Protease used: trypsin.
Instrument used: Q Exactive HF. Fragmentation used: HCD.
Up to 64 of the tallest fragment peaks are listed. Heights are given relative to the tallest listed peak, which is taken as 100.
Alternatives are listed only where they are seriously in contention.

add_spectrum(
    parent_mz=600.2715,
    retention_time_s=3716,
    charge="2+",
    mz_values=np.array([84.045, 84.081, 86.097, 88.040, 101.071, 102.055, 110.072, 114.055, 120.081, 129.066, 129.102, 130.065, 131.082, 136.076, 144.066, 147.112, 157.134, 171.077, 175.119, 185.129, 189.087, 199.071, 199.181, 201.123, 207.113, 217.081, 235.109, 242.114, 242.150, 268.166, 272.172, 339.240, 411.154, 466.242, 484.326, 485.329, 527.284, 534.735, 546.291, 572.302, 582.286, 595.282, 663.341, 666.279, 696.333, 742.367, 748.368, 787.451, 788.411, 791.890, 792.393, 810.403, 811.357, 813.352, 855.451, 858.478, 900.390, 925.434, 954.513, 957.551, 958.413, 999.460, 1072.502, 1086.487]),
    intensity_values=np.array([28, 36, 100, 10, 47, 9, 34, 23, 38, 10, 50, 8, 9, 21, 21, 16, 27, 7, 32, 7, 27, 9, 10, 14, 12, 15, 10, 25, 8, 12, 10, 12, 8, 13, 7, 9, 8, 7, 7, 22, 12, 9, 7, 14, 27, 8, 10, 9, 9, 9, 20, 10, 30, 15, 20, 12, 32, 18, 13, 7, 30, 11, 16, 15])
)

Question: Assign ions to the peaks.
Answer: 175.119 y1 +R, 466.242 y3 +YQ, 595.282 y4 +E, 696.333 y5 +T, 811.357 y6 +D, 1086.487 y8 +QF, 114.055 b1 +[Acetyl]-A, 242.114 b2 +Q, 84.045 imm(E-18), 88.040 imm(D), 101.071 imm(Q), 102.055 imm(E), 120.081 imm(F), 136.076 imm(Y)

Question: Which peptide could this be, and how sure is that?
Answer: [Acetyl]-AQFDTEYQR
Confidence in the match: very high, 99%